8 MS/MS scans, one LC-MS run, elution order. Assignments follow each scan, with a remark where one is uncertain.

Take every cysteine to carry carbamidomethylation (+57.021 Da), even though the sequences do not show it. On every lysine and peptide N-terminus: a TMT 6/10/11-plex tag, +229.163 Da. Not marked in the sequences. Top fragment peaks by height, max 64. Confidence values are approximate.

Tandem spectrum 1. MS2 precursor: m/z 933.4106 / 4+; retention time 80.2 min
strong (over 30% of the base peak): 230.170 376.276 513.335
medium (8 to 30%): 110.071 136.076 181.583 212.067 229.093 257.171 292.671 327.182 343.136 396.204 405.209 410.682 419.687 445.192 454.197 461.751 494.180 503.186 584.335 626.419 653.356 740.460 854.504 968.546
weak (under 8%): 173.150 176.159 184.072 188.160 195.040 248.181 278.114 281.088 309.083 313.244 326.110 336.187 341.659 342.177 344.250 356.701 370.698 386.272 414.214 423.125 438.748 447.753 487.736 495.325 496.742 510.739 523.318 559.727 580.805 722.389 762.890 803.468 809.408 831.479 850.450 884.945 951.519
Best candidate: RES[Phospho]SS[Phospho]S[Phospho]LLYNNNNNNNMNNINNNIHK
How sure: more likely than not, 80%
Other candidates: RES[Phospho]S[Phospho]SS[Phospho]LLYNNNNNNNMNNINNNIHK, less likely, 10%
Localization is not certain.
Peak annotations under the best match: y1 = 376.276; y2 = 513.335; y2++ = 257.171; y3 = 626.419; y4 = 740.460; y5 = 854.504; y6 = 968.546; b1 = 386.272; b3++ = 341.659; y2-H2O = 495.325; y6-NH3 = 951.519; b3-H3PO4 = 584.335; b3-H3PO4++ = 292.671; b4-H3PO4++ = 336.187; b5-H3PO4++ = 419.687; b6-H3PO4++ = 503.186; b7-H3PO4++ = 559.727; internal NN = 229.093; internal YN = 278.114; internal S[Phospho]L = 281.088; internal NNI = 342.177; internal NNN = 343.136; imm H = 110.071; imm Y = 136.076; intact tag = 230.170

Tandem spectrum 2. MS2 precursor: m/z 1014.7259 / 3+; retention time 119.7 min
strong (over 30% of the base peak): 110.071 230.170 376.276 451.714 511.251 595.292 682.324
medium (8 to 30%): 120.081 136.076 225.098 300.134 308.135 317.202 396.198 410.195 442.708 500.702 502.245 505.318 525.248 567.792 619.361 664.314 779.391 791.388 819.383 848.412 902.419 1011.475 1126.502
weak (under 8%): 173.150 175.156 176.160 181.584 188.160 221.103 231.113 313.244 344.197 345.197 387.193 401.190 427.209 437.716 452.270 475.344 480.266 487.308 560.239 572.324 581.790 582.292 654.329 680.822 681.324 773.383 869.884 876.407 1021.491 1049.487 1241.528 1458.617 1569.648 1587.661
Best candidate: SYDSHT[Phospho]FIES[Phospho]FDDYS[Phospho]CNEK
How sure: almost certain, 99%
Other candidates: none found
Peak annotations: y1 = 376.276; y2 = 505.318; y3 = 619.361; y4 = 779.391; b1 = 317.202; b2 = 480.266; b3 = 595.292; b4 = 682.324; b5 = 819.383; b5++ = 410.195; b6++ = 500.702; y2-H2O = 487.308; y5-H3PO4 = 848.412; y6-H3PO4 = 1011.475; y7-H3PO4 = 1126.502; y8-H3PO4 = 1241.528; b4-H2O = 664.314; b5-H2O++ = 401.190; b6-H3PO4 = 902.419; b6-H3PO4++ = 451.714; b7-H3PO4 = 1049.487; b7-H3PO4++ = 525.248; b8-H3PO4++ = 581.790; b10-H3PO4 = 1458.617; a2 = 452.270; a4 = 654.329; a5 = 791.388; internal SH = 225.098; imm H = 110.071; imm F = 120.081; imm Y = 136.076; intact tag = 230.170; b8-H3PO4++ 13C = 582.292

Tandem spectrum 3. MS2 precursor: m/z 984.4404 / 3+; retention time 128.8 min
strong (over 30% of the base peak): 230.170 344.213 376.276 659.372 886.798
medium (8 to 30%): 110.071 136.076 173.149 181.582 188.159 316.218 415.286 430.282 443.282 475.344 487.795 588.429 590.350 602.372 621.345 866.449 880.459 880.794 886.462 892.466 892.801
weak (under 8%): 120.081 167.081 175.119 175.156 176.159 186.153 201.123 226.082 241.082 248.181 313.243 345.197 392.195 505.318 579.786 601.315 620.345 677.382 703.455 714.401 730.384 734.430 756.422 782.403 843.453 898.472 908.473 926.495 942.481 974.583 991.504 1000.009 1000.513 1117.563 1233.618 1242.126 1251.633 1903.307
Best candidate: NVFSPS[Phospho]T[Phospho]S[Phospho]VSNICDDRDIVK
How sure: about even, 55%
Other candidates: NVFS[Phospho]PST[Phospho]S[Phospho]VSNICDDRDIVK, less likely, 25%; NVFSPS[Phospho]T[Phospho]SVS[Phospho]NICDDRDIVK, less likely, 5%
Localization is not certain.
Peak annotations under the best match: y1 = 376.276; y2 = 475.344; y3 = 588.429; y4 = 703.455; y5++ = 430.282; y6 = 974.583; y6++ = 487.795; y11++ = 782.403; b1 = 344.213; b2 = 443.282; b3 = 590.350; b4 = 677.382; y13-H3PO4++ = 866.449; b4-H2O = 659.372; b5-H2O = 756.422; b6-H3PO4 = 843.453; a1 = 316.218; a2 = 415.286; imm F = 120.081; intact tag = 230.170

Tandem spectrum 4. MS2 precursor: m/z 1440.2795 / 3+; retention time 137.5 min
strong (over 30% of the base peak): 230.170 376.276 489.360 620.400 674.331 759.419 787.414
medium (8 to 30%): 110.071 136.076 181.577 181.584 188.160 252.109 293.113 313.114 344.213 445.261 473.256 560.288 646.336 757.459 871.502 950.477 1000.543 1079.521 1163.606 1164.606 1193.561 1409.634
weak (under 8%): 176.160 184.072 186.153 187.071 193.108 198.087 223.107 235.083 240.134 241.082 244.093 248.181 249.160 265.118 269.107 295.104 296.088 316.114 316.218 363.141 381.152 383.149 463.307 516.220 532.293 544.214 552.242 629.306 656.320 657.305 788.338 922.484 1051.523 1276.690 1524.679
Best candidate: NESNIYENTDNT[Phospho]LS[Phospho]GIS[Phospho]NEGEEYIYENHMLK
How sure: less likely, 30%
Other candidates: NESNIYENTDNTLS[Phospho]GIS[Phospho]NEGEEY[Phospho]IYENHMLK, less likely, 20%; NESNIYENTDNT[Phospho]LS[Phospho]GISNEGEEY[Phospho]IYENHMLK, less likely, 15%; NESNIYENTDNT[Phospho]LSGIS[Phospho]NEGEEY[Phospho]IYENHMLK, less likely, 15%
Localization is not certain.
Peak annotations under the best match: y1 = 376.276; y2 = 489.360; y3 = 620.400; y4 = 757.459; y5 = 871.502; y6 = 1000.543; y7 = 1163.606; y8 = 1276.690; b1 = 344.213; b2 = 473.256; b3 = 560.288; b4 = 674.331; b5 = 787.414; b6 = 950.477; b7 = 1079.521; b8 = 1193.561; b10 = 1409.634; b4-H2O = 656.320; b4-NH3 = 657.305; a1 = 316.218; a2 = 445.261; a3 = 532.293; a4 = 646.336; a5 = 759.419; a6 = 922.484; a7 = 1051.523; internal EG = 187.071; internal EN = 244.093; internal NH = 252.109; internal YE-CO = 265.118; internal HM = 269.107; internal YE = 293.113; internal T[Phospho]L = 295.104; internal EGE = 316.114; internal ENH-H2O = 363.141; internal ENH = 381.152; internal NHM = 383.149; internal YENH = 544.214; imm H = 110.071; imm Y = 136.076; intact tag = 230.170; y7 13C = 1164.606

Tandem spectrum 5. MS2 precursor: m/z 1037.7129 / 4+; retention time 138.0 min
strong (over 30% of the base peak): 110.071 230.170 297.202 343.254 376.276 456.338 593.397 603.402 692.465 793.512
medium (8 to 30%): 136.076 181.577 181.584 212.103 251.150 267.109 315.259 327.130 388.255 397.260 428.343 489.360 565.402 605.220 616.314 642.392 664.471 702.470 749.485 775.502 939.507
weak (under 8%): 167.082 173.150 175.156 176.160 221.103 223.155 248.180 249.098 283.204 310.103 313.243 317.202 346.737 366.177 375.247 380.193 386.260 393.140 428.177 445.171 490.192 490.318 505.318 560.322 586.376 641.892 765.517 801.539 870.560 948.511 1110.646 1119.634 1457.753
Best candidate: IIHVTPNDY[Phospho]DEGDGYVEHIYS[Phospho]DGSNS[Phospho]VVNIK
How sure: less likely, 15%
Other candidates: IIHVTPNDY[Phospho]DEGDGYVEHIYSDGS[Phospho]NS[Phospho]VVNIK, less likely, 10%; IIHVTPNDYDEGDGYVEHIYS[Phospho]DGS[Phospho]NS[Phospho]VVNIK, less likely, 10%; IIHVTPNDY[Phospho]DEGDGYVEHIY[Phospho]SDGSNS[Phospho]VVNIK, less likely, 10%
Localization is not certain.
Peak annotations under the best match: y1 = 376.276; y2 = 489.360; y3 = 603.402; y4 = 702.470; y5 = 801.539; b1 = 343.254; b2 = 456.338; b3 = 593.397; b3++ = 297.202; b4 = 692.465; b4++ = 346.737; b5 = 793.512; b5++ = 397.260; b8 = 1119.634; b8++ = 560.322; y3-NH3 = 586.376; y6-H3PO4 = 870.560; b5-H2O = 775.502; b5-H2O++ = 388.255; a1 = 315.259; a2 = 428.343; a3 = 565.402; a4 = 664.471; a5 = 765.517; internal PN = 212.103; internal IH-CO = 223.155; internal EH-H2O = 249.098; internal IH = 251.150; internal EH = 267.109; internal PND = 327.130; internal VEH = 366.177; internal EHI = 380.193; internal GDGY = 393.140; internal TPND = 428.177; imm H = 110.071; imm Y = 136.076; intact tag = 230.170

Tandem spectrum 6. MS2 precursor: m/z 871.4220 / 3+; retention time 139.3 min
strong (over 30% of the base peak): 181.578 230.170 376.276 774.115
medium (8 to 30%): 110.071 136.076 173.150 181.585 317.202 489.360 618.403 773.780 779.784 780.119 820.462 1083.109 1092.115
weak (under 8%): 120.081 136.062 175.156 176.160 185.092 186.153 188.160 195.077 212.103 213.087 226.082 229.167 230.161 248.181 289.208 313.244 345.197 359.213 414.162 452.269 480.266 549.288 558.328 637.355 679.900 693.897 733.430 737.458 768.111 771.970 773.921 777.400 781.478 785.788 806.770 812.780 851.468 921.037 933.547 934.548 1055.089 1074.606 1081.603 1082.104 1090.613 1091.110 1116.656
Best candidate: SYS[Phospho]LDS[Phospho]KS[Phospho]IISDELK
How sure: highly likely, 95%
Other candidates: none found
Peak annotations: y1 = 376.276; y2 = 489.360; y3 = 618.403; y4 = 733.430; y5 = 820.462; y6 = 933.547; b1 = 317.202; b2 = 480.266; y8-H3PO4++ = 558.328; b3-H3PO4 = 549.288; b5-H3PO4 = 777.400; a1 = 289.208; a2 = 452.269; imm Y = 136.076; intact tag = 230.170; y6 13C = 934.548

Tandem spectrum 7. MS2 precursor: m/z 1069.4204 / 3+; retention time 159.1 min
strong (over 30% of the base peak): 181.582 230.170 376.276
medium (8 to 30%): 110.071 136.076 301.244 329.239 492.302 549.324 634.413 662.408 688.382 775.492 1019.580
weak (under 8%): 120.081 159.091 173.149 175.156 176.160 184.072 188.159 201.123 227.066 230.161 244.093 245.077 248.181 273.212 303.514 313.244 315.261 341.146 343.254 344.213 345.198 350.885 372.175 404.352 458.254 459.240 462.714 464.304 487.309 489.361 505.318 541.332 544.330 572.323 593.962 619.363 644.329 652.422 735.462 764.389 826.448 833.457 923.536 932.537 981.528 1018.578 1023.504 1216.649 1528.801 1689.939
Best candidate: VYGILQDYNS[Phospho]DS[Phospho]NES[Phospho]EHS[Phospho]NEK
How sure: less likely, 30%
Other candidates: VYGILQDY[Phospho]NSDS[Phospho]NES[Phospho]EHS[Phospho]NEK, less likely, 25%; VYGILQDY[Phospho]NS[Phospho]DSNES[Phospho]EHS[Phospho]NEK, less likely, 25%; VYGILQDY[Phospho]NS[Phospho]DS[Phospho]NESEHS[Phospho]NEK, less likely, 15%
Localization is not certain.
Peak annotations under the best match: y1 = 376.276; y2 = 505.318; y3 = 619.363; b1 = 329.239; b2 = 492.302; b3 = 549.324; b4 = 662.408; b5 = 775.492; b7 = 1018.578; y2-H2O = 487.309; y4-H3PO4 = 688.382; a1 = 301.244; a2 = 464.304; a4 = 634.413; imm H = 110.071; imm Y = 136.076; intact tag = 230.170

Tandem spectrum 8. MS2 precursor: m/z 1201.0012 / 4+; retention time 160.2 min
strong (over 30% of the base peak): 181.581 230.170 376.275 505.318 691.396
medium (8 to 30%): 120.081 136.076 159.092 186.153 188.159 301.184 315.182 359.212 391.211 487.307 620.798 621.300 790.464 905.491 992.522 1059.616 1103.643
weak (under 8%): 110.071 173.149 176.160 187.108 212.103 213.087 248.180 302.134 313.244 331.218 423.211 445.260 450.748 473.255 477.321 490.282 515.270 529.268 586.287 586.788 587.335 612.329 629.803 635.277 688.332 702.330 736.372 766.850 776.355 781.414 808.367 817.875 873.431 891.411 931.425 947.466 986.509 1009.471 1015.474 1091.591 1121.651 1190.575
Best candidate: ENRM[Oxidation]S[Phospho]FENS[Phospho]YETFFEKES[Phospho]DIS[Phospho]DTEVSDVWEK
How sure: less likely, 10%
Other candidates: ENRM[Oxidation]S[Phospho]FENS[Phospho]Y[Phospho]ETFFEKES[Phospho]DISDTEVSDVWEK, less likely, 5%; ENRM[Oxidation]S[Phospho]FENS[Phospho]YET[Phospho]FFEKES[Phospho]DISDTEVSDVWEK, less likely, 5%; ENRM[Oxidation]S[Phospho]FENS[Phospho]Y[Phospho]ETFFEKESDIS[Phospho]DTEVSDVWEK, less likely, 5%
Localization is not certain.
Peak annotations under the best match: y1 = 376.275; y2 = 505.318; y3 = 691.396; y4 = 790.464; y5 = 905.491; y6 = 992.522; y7 = 1091.591; b1 = 359.212; b2 = 473.255; b3++ = 315.182; y2-H2O = 487.307; b3-NH3 = 612.329; b5-H3PO4++ = 423.211; a1 = 331.218; a2 = 445.260; internal VS = 187.108; internal VSD = 302.134; imm F = 120.081; imm Y = 136.076; imm W = 159.092; intact tag = 230.170

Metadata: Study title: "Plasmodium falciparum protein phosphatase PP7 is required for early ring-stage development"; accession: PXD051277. Origin (species): Plasmodium falciparum 3D7. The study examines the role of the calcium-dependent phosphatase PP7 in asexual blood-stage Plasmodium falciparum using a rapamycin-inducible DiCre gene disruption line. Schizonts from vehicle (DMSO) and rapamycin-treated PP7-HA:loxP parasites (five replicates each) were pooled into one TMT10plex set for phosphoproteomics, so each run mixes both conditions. The sample: strain: 3D7 DiCre PP7-HA:loxP; material: schizonts (saponin-lysed parasite pellet); medium: RPMI 1640 with Albumax II in human erythrocytes; extract: SMOAC phosphopeptide enrichment, basic reversed-phase fractionation; tmt channels: vehicle (DMSO) vs rapamycin-induced PP7 disruption, 5 each; fraction: fraction 4. Digestion of the proteins employed trypsin. Spectra were acquired by HCD fragmentation; the instrument was Orbitrap Eclipse.